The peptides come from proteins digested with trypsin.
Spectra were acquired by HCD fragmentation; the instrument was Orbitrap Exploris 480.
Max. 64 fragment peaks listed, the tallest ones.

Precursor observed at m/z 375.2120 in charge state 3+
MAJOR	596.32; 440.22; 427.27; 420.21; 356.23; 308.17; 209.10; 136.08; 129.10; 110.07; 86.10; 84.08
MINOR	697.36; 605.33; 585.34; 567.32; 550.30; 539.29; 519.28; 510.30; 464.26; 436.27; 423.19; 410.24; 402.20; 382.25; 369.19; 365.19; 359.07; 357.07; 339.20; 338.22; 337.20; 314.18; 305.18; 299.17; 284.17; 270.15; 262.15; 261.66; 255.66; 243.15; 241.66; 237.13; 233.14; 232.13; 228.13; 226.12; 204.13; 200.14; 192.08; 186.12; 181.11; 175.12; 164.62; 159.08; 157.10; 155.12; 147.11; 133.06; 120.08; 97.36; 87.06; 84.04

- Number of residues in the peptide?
  Residues: 11.

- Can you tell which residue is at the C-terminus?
  Asparagine (N)

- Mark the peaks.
  84.08 = imm(K-NH3); 86.10 = imm(L/I); 87.06 = imm(N); 110.07 = imm(H); 129.10 = internal-GV-CO; 133.06 = y1; 157.10 = internal-GV; 159.08 = internal-TG; 181.11 = internal-AH-CO; 200.14 = internal-NI-CO; 209.10 = internal-AH; 226.12 = b2-NH3; 228.13 = internal-NI; 232.13 = y2; 237.13 = internal-HV; 243.15 = b2; 255.66 = b5-H2O^2+; 270.15 = y5^2+; 284.17 = b6-H2O^2+; 299.17 = internal-NIA; 308.17 = internal-VAH; 338.22 = b3-H2O; 339.20 = b3-NH3; 356.23 = b3; 365.19 = internal-GVAH; 369.19 = y3; 410.24 = b4-NH3; 423.19 = y4-NH3; 427.27 = b4; 440.22 = y4; 510.30 = b5-H2O; 539.29 = y5; 567.32 = b6-H2O; 585.34 = b6; 596.32 = y6; 697.36 = y7

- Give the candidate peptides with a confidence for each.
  {"KNIATGVAHVN": "99%"}

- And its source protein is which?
  Small ribosomal subunit protein uS11 (rpsK, A1B051), residues 14 to 24.

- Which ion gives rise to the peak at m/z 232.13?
  The ion observed at m/z 232.13 is y2. It represents the last 2 residues (VN), charge 1+.